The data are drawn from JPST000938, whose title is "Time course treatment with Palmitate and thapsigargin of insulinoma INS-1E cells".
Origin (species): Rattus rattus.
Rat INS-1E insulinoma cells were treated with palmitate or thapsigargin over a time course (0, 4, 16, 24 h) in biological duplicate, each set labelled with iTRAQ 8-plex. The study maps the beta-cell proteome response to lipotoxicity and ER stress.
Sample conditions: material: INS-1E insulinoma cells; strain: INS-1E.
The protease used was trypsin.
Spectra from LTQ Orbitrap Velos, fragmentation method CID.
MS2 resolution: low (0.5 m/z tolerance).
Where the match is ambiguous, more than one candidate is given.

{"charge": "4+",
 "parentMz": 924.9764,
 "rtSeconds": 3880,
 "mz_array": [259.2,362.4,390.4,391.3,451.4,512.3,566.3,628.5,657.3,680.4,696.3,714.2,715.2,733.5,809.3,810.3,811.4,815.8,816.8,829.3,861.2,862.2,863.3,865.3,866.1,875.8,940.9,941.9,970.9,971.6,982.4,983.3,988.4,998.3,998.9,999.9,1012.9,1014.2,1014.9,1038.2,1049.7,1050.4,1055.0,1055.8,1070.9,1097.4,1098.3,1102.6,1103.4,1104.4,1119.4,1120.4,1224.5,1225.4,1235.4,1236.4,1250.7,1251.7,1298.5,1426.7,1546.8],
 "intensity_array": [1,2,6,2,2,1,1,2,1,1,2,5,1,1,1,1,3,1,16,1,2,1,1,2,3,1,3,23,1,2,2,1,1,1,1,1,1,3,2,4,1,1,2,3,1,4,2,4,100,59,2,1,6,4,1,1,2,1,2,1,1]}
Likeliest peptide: [Acetyl]-SFIPVAEDSDFPIQNLPYGVFSTQSNPK[iTRAQ8plex]PR
Est. probability: 0.90
Mods: acetylation on the N-terminus and an iTRAQ 8-plex tag on K28
Molecular formula: C162[13C]7H254N41[15N]O51
Mass error: -0.4 ppm
Cleavages seen: 6 of 29
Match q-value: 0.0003
Protein: Fumarylacetoacetase (Fah, P25093)
Location: 2-31
Order not fixed by the main ion series: S1-I3, P4-V5, E7-F11, P12-L16, P17-Y18, G19-R30
Ion assignments:
m/z 1103.4: b10 or y27(3+)
m/z 941.9: y14(2+)
m/z 816.8: y19(3+)
m/z 390.4: b3
m/z 1038.2: y25(3+)
m/z 1014.2: y24(3+)
m/z 811.4: y12(2+)
m/z 362.4: a3
m/z 391.3: b3+i